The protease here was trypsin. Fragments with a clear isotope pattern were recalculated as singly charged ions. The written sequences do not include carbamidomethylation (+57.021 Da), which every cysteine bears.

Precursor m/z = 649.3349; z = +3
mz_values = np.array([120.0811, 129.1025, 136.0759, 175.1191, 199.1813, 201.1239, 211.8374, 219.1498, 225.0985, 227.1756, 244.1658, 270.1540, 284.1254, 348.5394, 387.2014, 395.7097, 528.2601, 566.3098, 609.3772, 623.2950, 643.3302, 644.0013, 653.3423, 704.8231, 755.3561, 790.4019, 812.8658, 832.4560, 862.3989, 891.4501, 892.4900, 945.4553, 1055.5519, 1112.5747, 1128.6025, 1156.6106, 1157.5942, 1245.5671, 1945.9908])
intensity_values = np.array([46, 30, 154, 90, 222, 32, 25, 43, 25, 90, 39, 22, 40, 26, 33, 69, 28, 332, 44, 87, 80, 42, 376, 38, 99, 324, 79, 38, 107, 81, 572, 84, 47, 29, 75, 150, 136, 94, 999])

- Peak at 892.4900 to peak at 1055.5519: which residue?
  A gap of 163.0619 fits tyrosine (Y), residue mass 163.0633.

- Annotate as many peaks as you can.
  120.08 Imm-F, 136.08 Imm-Y, 175.12 y1, 199.18 a2, 225.10 int(HS), 227.18 b2, 284.13 int(PAD), 395.71 y6^2+, 566.31 y4, 609.38 b5, 643.33 parent-H2O^3+, 653.34 y5, 790.40 y6, 891.45 y7, 892.49 b8, 1055.55 b9, 1128.60 a10, 1156.61 b10, 1945.99 parent

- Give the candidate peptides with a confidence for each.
  LLRPEPADYTHSPFFR, 99%

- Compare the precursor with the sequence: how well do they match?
  Against the calculated m/z of 649.3355, the error is -0.9 ppm.

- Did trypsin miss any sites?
  None present.